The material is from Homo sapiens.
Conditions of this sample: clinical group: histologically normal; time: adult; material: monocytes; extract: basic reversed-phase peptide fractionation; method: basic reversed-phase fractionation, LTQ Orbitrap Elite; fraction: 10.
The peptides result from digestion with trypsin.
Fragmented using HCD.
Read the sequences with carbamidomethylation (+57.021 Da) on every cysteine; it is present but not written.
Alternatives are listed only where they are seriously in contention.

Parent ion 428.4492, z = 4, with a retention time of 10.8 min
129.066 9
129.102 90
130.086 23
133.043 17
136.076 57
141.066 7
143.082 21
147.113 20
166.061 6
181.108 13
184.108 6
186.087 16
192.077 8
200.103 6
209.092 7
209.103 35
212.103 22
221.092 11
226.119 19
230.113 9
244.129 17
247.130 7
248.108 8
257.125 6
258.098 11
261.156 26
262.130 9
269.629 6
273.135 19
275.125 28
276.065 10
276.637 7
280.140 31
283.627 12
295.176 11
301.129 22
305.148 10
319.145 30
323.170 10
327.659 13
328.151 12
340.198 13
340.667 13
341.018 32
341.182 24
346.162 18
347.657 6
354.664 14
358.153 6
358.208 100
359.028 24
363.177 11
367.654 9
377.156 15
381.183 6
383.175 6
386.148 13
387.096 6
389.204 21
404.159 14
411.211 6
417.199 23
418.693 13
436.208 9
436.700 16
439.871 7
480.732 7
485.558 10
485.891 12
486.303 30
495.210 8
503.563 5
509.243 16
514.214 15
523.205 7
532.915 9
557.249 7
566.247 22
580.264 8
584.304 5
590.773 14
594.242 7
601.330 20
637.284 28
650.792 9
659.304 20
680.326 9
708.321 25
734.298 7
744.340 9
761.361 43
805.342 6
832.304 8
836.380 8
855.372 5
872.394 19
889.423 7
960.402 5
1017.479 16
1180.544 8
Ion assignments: y1 (147.113), y2 (261.156), y3 (358.208), y4 (486.303), y5 (601.330), y6 (761.361), y6++ (381.183), y7 (889.423), y8++ (480.732), y9 (1017.479), y9++ (509.243), y10 (1180.544), y10++ (590.773), y11++ (659.304), y11+++ (439.871), y12+++ (485.558), y14+++ (532.915), b2 (186.087), b3 (257.125), b6++ (347.657), y1-H2O (129.102), y1-NH3 (130.086), y2-NH3 (244.129), y3-H2O (340.198), y3-NH3 (341.182), y5-NH3 (584.304), y6-NH3 (744.340), y7-NH3 (872.394), y7-H2O++ (436.208), y7-NH3++ (436.700), y11-NH3++ (650.792), internal-AAH (280.140), internal-AHH (346.162), internal-HYG (358.153), internal-CDK (404.159), internal-AAHH (417.199), internal-HHYG (495.210), C(cam) immonium (133.043), Y immonium (136.076), y12+++ isotope (485.891)
Candidate sequences: {"[+43.0058]-AAAHHYGAQCDKPNK": 0.99}
Modifications: carbamylation on the N-terminus; Molecular formula: C71H107N25O23S; Calculated monoisotopic mass: 1709.7692 Da; Mass error: -0.9 ppm; Intensity explained: 52%; Protein match: NADH dehydrogenase [ubiquinone] 1 alpha subcomplex subunit 8 (NDUFA8, P51970); Precursor neutral mass: 1709.768 Da; Order not shown by the fragments: none